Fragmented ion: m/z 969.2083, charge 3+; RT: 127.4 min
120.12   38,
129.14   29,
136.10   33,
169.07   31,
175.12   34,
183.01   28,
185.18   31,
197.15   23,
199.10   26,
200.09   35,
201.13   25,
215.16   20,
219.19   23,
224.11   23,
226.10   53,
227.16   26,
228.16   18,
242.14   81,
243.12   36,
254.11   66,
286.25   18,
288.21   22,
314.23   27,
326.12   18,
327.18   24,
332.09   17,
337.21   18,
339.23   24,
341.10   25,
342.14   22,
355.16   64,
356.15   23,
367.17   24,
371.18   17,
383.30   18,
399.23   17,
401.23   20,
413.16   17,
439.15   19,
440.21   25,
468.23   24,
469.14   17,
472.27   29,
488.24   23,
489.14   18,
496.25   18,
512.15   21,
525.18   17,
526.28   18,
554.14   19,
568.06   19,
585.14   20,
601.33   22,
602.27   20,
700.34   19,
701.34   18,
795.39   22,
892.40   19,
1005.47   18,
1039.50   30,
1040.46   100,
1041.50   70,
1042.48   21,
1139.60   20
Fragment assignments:
y1+ +R: 175.12
y2+ +L: 288.21
y3+ +L: 401.23
y4+ +S: 488.24
y5+ +L: 601.33
y6+ +V: 700.34
b2+ +(ac)-AQ: 242.14
b3+ +I: 355.16
b4+ +L: 468.23
b7+ +QQA: 795.39
b10+ +GTS: 1040.46
b11+ +V: 1139.60
y3-H2O+: 383.30
b2-H2O+: 224.11
b3-H2O+: 337.21
a3+: 327.18
b10+ isotope: 1041.50
Proposed sequence: (ac)-AQILQQAGTSVLSQANQVPQTVLSLLR
Confidence: speculative, 35%
Next best: none in contention
Measured neutral mass: 2904.603 Da

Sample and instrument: Digestion: trypsin. Mass spectrometer: Orbitrap Fusion Lumos. Fragments were measured at unit resolution, so match them within 0.5 m/z.